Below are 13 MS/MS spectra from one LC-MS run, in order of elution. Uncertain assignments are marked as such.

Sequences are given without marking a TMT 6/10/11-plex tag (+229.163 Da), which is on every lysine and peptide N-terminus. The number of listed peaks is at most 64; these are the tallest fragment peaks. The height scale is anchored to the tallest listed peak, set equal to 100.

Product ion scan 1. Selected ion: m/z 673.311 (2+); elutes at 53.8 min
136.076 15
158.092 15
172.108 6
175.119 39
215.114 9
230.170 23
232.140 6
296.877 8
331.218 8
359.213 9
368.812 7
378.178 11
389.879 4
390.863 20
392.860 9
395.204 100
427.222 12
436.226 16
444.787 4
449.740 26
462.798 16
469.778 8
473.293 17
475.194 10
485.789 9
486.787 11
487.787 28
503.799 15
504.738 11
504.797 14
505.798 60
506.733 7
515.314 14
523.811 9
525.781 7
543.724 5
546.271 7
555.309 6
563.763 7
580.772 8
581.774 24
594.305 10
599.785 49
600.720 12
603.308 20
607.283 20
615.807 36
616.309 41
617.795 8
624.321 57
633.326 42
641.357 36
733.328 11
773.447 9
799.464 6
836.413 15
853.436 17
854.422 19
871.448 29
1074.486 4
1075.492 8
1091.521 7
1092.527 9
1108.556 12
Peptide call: ERGS[+79.9663]PDYGR
ID confidence: 99%
Ions assigned:
136.076	immonium Y
158.092	y1-17
175.119	y1
215.114	y2-17
230.170	intact tag
232.140	y2
331.218	a1
359.213	b1
378.178	y3-17
395.204	y3
427.222	b6-98(2+)
515.314	b2
555.309	b3-17
607.283	y5
624.321	precursor-98(2+)
641.357	b4-98
733.328	y7-98
853.436	b6-98

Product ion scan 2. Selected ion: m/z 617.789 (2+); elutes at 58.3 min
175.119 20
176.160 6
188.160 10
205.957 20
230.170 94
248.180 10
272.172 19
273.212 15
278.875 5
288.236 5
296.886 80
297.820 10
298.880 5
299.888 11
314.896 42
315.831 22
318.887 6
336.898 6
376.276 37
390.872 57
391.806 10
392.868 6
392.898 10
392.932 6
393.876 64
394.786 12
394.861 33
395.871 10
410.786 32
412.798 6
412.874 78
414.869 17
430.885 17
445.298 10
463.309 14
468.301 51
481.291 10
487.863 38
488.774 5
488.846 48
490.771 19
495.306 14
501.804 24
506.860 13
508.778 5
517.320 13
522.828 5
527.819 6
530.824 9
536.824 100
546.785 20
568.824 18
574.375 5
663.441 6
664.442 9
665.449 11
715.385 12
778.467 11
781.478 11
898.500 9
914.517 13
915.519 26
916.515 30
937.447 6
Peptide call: YS[+79.9663]TNTSPR
ID confidence: 40%
Alternative assignments: YST[+79.9663]NTSPR (confidence 30%); YSTNTS[+79.9663]PR (confidence 10%); YSTNT[+79.9663]SPR (confidence 5%)
These differ only in where the modification sits.
Ions assigned (first sequence):
175.119	y1
230.170	intact tag
272.172	y2

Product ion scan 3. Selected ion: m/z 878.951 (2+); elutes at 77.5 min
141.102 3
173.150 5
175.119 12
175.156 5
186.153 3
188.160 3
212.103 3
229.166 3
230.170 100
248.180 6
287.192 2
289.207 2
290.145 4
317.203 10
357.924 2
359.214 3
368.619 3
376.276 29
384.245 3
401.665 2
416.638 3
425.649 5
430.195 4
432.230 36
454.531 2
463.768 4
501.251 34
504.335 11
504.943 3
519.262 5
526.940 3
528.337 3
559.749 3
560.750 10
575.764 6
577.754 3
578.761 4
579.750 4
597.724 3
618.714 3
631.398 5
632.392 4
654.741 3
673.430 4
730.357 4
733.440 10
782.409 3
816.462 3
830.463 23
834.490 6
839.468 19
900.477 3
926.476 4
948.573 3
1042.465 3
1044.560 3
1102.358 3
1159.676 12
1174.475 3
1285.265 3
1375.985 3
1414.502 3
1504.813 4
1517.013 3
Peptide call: SDSPNLT[+79.9663]TQQK
ID confidence: 85%
Alternative assignments: SDS[+79.9663]PNLTTQQK (confidence 15%)
These differ only in where the modification sits.
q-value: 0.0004
Ions assigned (first sequence):
230.170	intact tag
289.207	a1
317.203	b1
376.276	y1
432.230	b2
501.251	b3-18
504.335	y2
519.262	b3
632.392	y3
730.357	b5
733.440	y4
926.476	b7-98

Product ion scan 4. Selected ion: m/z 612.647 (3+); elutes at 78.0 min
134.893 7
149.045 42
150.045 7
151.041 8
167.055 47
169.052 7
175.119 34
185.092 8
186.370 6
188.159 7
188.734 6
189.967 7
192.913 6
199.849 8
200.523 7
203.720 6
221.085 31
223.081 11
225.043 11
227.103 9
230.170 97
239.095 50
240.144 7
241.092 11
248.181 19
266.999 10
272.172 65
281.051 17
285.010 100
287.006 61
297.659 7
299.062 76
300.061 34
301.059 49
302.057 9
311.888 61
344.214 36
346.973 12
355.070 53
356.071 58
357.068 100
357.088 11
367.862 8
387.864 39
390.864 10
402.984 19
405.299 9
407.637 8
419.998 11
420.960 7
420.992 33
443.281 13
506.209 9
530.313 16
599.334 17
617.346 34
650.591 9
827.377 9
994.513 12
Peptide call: NVSSPSPEISRT[+79.9663]PR
ID confidence: 70%
Alternative assignments: NVSSPS[+79.9663]PEISRTPR (confidence 10%); NVSSPSPEIS[+79.9663]RTPR (confidence 5%)
These differ only in where the modification sits.
Ions assigned (first sequence):
175.119	y1
230.170	intact tag
272.172	y2
344.214	b1
443.281	b2
530.313	b3
599.334	b4-18
617.346	b4

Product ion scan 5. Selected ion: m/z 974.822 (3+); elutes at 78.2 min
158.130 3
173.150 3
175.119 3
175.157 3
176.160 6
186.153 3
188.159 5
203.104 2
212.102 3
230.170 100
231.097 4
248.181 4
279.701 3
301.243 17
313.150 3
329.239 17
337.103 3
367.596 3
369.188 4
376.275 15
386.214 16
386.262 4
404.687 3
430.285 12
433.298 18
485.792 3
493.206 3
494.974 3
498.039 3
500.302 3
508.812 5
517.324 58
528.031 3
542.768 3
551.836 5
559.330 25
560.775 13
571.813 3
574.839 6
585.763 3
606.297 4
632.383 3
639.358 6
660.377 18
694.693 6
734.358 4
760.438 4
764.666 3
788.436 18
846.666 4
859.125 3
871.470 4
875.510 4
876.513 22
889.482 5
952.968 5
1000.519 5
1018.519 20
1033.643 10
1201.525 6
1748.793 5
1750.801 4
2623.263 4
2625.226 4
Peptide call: VTETQTEPEGNDDEDNKEGK
ID confidence: 99%
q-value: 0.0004
Ions assigned:
203.104	internal-TE-28
230.170	intact tag
231.097	internal-TE
301.243	a1
329.239	b1
376.275	y1
430.285	b2
433.298	y2
508.812	y5-17(2+)
517.324	y5(2+)
559.330	b3
574.839	y6(2+)
632.383	a4
639.358	y7(2+)
660.377	b4
760.438	a5
788.436	b5
871.470	b6-18
889.482	b6
952.968	y13(2+)
1000.519	b7-18
1018.519	b7
1033.643	y5

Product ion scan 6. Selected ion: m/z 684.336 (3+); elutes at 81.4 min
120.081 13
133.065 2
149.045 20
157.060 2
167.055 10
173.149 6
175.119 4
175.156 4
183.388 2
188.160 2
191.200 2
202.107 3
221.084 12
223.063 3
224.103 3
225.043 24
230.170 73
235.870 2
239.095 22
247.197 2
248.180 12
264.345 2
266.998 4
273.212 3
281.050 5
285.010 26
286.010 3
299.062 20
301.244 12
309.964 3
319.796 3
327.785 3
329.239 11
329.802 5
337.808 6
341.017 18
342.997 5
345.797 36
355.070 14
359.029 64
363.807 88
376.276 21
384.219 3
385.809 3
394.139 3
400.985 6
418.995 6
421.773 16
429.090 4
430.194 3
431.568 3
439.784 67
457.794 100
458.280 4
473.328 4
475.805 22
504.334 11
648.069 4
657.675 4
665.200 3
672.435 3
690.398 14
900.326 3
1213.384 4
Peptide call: VES[+79.9663]SSGFRSDGEGAK
ID confidence: 30%
Alternative assignments: VESS[+79.9663]SGFRSDGEGAK (confidence 20%); VESSS[+79.9663]GFRSDGEGAK (confidence 20%); VESSSGFRS[+79.9663]DGEGAK (confidence 15%)
These differ only in where the modification sits.
Ions assigned (first sequence):
120.081	immonium F
230.170	intact tag
301.244	a1
329.239	b1
376.276	y1
458.280	b2
504.334	y3
690.398	y5

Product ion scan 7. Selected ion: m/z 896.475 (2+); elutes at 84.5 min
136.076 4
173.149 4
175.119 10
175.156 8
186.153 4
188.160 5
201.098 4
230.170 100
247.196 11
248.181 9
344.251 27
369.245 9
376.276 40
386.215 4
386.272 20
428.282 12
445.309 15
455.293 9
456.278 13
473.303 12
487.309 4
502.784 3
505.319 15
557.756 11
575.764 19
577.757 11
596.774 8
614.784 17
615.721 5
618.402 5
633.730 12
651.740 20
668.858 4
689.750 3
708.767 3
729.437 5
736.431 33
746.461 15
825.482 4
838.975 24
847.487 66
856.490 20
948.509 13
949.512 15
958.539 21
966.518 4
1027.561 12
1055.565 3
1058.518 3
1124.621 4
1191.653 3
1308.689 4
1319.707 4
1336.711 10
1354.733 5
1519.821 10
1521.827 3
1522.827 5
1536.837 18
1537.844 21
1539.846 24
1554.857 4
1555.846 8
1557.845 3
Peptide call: RSPPS[+79.9663]PDQIEK
ID confidence: 99%
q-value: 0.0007
Ions assigned:
230.170	intact tag
376.276	y1
386.272	b1
445.309	a2
455.293	b2-18
456.278	b2-17
473.303	b2
487.309	y2-18
505.319	y2
618.402	y3
729.437	y4-17
736.431	b5-98
746.461	y4
847.487	precursor-98(2+)
948.509	b7-98
949.512	b7-98 isotope
958.539	y6
1027.561	y7-98
1124.621	y8-98
1308.689	y10-98

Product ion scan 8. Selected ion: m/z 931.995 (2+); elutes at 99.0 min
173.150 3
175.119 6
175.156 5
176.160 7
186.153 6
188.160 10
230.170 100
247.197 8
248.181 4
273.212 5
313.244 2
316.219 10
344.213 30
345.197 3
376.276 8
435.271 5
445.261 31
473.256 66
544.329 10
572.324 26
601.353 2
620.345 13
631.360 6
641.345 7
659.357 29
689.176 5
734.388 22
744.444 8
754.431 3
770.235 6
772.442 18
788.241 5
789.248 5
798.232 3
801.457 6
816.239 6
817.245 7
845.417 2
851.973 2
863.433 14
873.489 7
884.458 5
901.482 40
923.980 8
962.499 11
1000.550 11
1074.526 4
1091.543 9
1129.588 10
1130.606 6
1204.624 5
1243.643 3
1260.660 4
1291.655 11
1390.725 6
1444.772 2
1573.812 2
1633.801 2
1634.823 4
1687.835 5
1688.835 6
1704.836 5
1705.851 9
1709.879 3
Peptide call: NEVSLEVENKED
ID confidence: 99%
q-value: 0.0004
Ions assigned:
230.170	intact tag
316.219	a1
344.213	b1
445.261	a2
473.256	b2
544.329	a3
572.324	b3
601.353	internal-ENK
620.345	y3
631.360	a4
641.345	b4-18
659.357	b4
734.388	y4
744.444	a5
754.431	b5-18
772.442	b5
845.417	y5-18
863.433	y5
873.489	a6
884.458	b6-17
901.482	b6
962.499	y6
1000.550	b7
1091.543	y7
1129.588	b8
1204.624	y8
1243.643	b9
1291.655	y9
1390.725	y10

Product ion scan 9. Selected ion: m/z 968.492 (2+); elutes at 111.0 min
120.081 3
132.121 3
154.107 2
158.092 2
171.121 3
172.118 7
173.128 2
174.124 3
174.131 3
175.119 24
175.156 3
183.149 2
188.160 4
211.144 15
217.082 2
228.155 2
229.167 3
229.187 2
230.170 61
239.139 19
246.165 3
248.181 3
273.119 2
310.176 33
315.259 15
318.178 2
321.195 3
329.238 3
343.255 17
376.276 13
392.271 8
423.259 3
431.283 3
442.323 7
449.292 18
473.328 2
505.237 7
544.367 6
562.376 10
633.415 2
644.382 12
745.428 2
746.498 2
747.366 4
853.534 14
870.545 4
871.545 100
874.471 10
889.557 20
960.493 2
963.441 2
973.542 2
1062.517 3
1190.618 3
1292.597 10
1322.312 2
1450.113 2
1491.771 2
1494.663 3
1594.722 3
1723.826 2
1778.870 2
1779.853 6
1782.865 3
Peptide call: LVSDTEVSELETNDR
ID confidence: 99%
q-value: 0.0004
Ions assigned:
158.092	y1-17
175.119	y1
230.170	intact tag
273.119	y2-17
315.259	a1
343.255	b1
442.323	b2
505.237	y4
644.382	b4
745.428	b5
747.366	y6
874.471	b6
963.441	y8
973.542	b7
1062.517	y9
1292.597	y11
1494.663	y13

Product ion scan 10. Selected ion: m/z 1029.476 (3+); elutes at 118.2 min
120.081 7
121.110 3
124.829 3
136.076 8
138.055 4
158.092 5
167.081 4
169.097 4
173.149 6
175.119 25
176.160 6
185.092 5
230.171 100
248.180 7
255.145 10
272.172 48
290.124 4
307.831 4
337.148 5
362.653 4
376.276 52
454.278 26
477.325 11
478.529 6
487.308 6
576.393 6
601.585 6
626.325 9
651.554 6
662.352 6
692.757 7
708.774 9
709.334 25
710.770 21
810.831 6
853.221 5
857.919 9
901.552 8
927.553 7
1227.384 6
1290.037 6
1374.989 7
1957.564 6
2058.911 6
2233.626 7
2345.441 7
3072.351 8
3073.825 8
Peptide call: SNYDKEQFEDLYEQDGDVT[+79.9663]PR
ID confidence: 90%
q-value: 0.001
Ions assigned:
120.081	immonium F
136.076	immonium Y
158.092	y1-17
175.119	y1
230.171	intact tag
255.145	y2-17
272.172	y2
362.653	y6(2+)
454.278	y4-98
626.325	y6-98
662.352	b7(2+)
709.334	b4
857.919	b10(2+)

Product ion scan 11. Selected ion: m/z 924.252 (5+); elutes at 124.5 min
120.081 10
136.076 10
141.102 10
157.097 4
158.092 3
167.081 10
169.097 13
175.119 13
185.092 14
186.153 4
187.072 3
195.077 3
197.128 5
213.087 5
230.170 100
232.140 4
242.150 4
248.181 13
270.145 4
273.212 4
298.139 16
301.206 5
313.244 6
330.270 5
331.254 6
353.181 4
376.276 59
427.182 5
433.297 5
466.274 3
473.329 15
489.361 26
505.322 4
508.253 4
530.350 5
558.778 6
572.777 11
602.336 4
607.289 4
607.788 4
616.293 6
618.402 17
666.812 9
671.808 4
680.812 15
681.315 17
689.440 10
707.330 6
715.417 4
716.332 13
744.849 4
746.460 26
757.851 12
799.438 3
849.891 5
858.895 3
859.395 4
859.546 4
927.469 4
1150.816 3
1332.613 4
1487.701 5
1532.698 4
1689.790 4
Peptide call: RDTAGSES[+79.9663]ESEATPSPAEESGSGEDKEVEISAIGAEIK
ID confidence: 55%
Alternative assignments: RDTAGS[+79.9663]ESESEATPSPAEESGSGEDKEVEISAIGAEIK (confidence 30%); something unlisted (confidence 15%)
These differ only in where the modification sits.
Ions assigned (first sequence):
230.170	intact tag
242.150	b2-18(2+)
270.145	internal-ATP
298.139	internal-PAE
353.181	internal-PSPA
376.276	y1
427.182	internal-PAEE
489.361	y2
508.253	b8-98(2+)
572.777	b9-98(2+)
602.336	internal-EDK
616.293	b10-98(2+)
618.402	y3
680.812	b11-98(2+)
681.315	b11-98(2+) isotope
689.440	y4
715.417	internal-KEVE
716.332	b12-98(2+)
746.460	y5
858.895	b15-98(2+)
859.395	b15-98(2+) isotope
859.546	y6
1532.698	b13-98

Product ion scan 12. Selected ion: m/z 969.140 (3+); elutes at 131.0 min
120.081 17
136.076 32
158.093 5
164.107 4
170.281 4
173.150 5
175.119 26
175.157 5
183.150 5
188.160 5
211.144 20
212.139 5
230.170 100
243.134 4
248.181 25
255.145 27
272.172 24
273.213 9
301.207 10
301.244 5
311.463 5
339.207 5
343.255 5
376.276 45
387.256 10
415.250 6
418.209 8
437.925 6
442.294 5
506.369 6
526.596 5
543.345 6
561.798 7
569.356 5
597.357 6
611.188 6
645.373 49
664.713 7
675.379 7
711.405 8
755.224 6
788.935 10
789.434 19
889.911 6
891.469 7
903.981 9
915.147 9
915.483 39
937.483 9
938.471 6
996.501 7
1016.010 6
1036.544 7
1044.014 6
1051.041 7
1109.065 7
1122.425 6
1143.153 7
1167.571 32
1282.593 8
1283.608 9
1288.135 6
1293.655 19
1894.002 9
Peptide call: ANM[+15.9949]VNS[+79.9663]RGELLIDTEYEPLYPR
ID confidence: 90%
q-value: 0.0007
Ions assigned:
136.076	immonium Y
158.093	y1-17
175.119	y1
230.170	intact tag
255.145	y2-17
272.172	y2
273.213	a1
301.207	b1
387.256	a2
415.250	b2
418.209	y3-17
597.357	b4-64
645.373	y5
937.483	y7
1167.571	y9
1282.593	y10

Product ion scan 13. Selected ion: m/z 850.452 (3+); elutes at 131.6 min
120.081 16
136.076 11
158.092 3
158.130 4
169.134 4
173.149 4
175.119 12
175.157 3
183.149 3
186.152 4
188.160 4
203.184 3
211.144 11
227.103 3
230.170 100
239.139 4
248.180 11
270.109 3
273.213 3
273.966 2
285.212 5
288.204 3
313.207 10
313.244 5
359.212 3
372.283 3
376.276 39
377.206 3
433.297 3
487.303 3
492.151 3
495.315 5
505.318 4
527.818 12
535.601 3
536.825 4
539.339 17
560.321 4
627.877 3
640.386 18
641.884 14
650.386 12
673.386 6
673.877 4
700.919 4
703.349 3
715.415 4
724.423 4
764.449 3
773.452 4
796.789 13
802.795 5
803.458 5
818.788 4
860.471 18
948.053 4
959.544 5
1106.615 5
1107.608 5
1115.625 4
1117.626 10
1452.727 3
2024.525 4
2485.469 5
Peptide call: M[+15.9949]LS[+79.9663]SKDINFVGYTYK
ID confidence: 55%
Alternative assignments: M[+15.9949]LSS[+79.9663]KDINFVGYTYK (confidence 45%)
These differ only in where the modification sits.
Ions assigned (first sequence):
120.081	immonium F
136.076	immonium Y
230.170	intact tag
376.276	y1
377.206	b1
539.339	y2
560.321	internal-SKD
640.386	y3
673.386	b8-98(2+)
803.458	y4
860.471	y5
959.544	y6
1106.615	y7

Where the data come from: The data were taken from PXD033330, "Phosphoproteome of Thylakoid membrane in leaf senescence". Taxonomy: Arabidopsis thaliana. Experimental condition: material: leaf thylakoid membrane; extract: phosphopeptides (Fe3+-NTA IMAC enrichment); fraction: 03. Cleavage enzyme: trypsin. Measured on Q Exactive.